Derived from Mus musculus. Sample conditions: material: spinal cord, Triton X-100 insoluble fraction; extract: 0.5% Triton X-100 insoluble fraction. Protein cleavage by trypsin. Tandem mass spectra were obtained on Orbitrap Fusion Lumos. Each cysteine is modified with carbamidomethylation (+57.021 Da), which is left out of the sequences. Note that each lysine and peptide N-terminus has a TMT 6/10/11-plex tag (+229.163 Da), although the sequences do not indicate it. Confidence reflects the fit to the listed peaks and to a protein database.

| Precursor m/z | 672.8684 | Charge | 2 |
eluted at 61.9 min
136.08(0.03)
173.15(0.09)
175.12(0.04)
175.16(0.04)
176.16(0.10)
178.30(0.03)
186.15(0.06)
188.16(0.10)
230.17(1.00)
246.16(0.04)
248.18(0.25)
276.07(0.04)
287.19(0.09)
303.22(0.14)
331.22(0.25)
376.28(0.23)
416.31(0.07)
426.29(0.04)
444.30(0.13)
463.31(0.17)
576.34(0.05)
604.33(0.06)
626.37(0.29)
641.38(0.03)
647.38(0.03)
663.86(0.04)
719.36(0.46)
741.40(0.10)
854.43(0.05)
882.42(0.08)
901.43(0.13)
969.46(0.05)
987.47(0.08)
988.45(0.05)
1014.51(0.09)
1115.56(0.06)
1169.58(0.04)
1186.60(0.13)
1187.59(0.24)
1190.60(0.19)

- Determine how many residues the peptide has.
  Number of residues: 7.

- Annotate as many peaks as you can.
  [(136.08, "immonium Y"), (230.17, "whole tag"), (276.07, "int. CD"), (303.22, "a1"), (331.22, "b1"), (376.28, "y1"), (416.31, "a2"), (426.29, "b2-18"), (444.30, "b2"), (463.31, "y2"), (576.34, "a3"), (604.33, "b3"), (626.37, "y3"), (663.86, "precursor-18(2+)"), (719.36, "b4"), (741.40, "y4"), (854.43, "a5"), (882.42, "b5"), (901.43, "y5"), (969.46, "b6"), (1014.51, "y6")]

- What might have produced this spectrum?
  TLCDYSK (0.99)

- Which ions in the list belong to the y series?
  y1, y2, y3, y4, y5 and y6.

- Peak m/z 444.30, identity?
  m/z 444.30, ion b2, the first 2 residues (TL), charge 1+.

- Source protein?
  Protein arginine N-methyltransferase 5 (Prmt5, Q8CIG8), residues 194 to 200.